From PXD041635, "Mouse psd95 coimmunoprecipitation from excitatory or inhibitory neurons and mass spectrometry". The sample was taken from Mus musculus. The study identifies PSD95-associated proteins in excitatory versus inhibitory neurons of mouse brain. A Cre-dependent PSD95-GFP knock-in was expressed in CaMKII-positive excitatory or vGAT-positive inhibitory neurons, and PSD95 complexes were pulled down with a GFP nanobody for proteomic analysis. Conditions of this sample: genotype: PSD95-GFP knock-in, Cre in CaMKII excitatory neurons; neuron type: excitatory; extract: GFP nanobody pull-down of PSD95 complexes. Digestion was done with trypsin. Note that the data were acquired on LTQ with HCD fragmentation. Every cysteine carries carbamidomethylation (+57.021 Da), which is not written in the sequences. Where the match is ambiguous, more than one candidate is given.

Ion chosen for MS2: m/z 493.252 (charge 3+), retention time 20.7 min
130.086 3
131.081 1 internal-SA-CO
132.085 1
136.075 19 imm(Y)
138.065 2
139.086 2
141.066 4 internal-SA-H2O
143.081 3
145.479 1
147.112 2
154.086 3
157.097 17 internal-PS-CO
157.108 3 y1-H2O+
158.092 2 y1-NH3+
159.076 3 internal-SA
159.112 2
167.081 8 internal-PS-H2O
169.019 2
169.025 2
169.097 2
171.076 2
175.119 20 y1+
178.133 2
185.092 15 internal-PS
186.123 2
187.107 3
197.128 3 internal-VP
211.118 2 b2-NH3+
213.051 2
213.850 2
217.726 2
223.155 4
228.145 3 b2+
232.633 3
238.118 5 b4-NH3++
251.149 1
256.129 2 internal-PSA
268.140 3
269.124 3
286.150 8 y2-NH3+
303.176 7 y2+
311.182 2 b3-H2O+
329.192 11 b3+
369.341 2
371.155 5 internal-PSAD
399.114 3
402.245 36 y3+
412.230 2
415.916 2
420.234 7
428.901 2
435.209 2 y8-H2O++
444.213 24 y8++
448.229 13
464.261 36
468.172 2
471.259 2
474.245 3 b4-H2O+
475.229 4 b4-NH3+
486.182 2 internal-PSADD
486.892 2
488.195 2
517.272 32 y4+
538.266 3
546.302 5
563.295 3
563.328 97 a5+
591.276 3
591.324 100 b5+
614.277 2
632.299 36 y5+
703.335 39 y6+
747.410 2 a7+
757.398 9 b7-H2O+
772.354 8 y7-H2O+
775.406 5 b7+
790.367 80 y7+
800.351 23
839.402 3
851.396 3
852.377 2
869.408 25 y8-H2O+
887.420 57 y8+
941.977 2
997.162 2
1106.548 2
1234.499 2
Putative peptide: RATYVPSADDVQR - 99%
Mods: none
Formula: C62H100N20O22
Explained intensity: 80%
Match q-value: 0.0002
Species: Mus musculus
Residues whose order the peaks leave open: R1-A2, Y4-V5